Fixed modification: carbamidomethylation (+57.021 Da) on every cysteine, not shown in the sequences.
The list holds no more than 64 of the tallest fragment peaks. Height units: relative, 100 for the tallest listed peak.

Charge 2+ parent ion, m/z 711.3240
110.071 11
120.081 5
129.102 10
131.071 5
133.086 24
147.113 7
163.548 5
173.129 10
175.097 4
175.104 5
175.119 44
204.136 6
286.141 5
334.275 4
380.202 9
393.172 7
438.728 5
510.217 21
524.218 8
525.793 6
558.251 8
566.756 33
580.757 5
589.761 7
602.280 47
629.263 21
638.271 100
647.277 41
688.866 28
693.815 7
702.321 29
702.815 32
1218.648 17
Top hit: not identified
Neutral mass: 1420.633 Da

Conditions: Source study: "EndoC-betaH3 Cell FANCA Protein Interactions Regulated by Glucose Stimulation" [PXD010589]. The sample originates from Homo sapiens. Sample details: strain: EndoC-betaH3; material: cell lysate immunoprecipitate; treatment: glucose 5 mM; extract: co-immunoprecipitation eluate, in-gel digest.